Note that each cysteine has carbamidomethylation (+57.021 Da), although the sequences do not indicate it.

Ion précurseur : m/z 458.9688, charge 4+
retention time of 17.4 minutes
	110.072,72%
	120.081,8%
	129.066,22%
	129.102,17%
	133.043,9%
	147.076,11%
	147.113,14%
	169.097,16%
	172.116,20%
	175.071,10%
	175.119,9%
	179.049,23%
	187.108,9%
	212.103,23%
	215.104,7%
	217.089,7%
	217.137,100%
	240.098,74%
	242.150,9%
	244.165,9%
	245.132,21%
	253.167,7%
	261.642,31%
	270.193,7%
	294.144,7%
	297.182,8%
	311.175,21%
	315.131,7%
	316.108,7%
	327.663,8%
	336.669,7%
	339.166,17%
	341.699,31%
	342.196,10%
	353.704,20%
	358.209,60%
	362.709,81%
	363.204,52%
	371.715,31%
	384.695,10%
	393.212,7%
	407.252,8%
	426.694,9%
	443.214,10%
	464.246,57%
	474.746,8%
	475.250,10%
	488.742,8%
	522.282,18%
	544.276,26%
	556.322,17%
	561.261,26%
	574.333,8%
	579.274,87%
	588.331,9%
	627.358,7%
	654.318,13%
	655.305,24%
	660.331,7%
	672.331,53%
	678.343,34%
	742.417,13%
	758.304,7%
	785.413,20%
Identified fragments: Imm-H at 110.072 | b4 2+ at 261.642 | y1 at 179.049 | b5 2+ at 311.175 | b4 at 522.282 | b6 2+ at 384.695 | Imm-C(cam) at 133.043 | Imm-F at 120.081 | b8 2+ at 488.742 | b3 at 407.252 | b2-NH3 at 253.167 | b2 at 270.193 | y2 at 316.108 | y6 at 758.304
Peptide: LRHDVM[+15.9949]AHVHTFGHC 0.95
Modified residues: oxidation on M6; Molecular formula: C78H117N27O21S2; Monoisotopic mass: 1831.8359 Da; Precursor mass error: +5.6 ppm; Bonds covered: 9 of 14; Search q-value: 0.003; Source protein: Adenylosuccinate lyase (ADSL, P30566); Taxon: Homo sapiens; Precursor neutral mass: 1831.846 Da; Stretches of unproven order: L1-R2, A7-H8, H10-G13

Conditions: Species: Homo sapiens. Digestion of the proteins employed trypsin. The fragmentation method was HCD, and the measurements were made on Q Exactive.